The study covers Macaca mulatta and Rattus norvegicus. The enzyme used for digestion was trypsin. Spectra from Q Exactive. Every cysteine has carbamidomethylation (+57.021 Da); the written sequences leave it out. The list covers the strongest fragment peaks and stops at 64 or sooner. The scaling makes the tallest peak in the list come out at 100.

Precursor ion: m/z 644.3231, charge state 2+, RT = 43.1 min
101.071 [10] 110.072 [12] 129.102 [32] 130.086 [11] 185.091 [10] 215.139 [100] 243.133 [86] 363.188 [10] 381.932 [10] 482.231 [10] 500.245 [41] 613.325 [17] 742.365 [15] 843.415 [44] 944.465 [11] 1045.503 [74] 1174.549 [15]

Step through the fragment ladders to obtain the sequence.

The precursor is at m/z 644.3231, its charge is 2+, and its neutral mass is 1286.632 Da.

y series read C-terminus first; origin at water plus a proton (19.018):
y? 363.188: +344.170 = an unresolved gap
y? 500.245: +137.057 = H
y? 613.325: +113.080 = L/I
y? 742.365: +129.040 = E
y? 843.415: +101.050 = T
y? 944.465: +101.050 = T
y? 1045.503: +101.038 = T
y? 1174.549: +129.046 = E
From the final y ion to the whole peptide (MH+): 113.09 = L/I

Putting the steps together: LETTTELH<344.170>. This is not a full sequence. L is written for L/I.

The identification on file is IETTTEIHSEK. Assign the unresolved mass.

344.170 = SEK (calculated 344.170)
The whole peptide comes to 1286.635 Da, against 1286.632 measured.

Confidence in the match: 0.99
Assignments:
  110.072 imm H
  129.102 y_1-H2O
  130.086 y_1-NH3
  215.139 a_2
  243.133 b_2
  363.188 y_3
  482.231 y_4-H2O
  500.245 y_4
  613.325 y_5
  742.365 y_6
  843.415 y_7
  944.465 y_8
  1045.503 y_9
  1174.549 y_10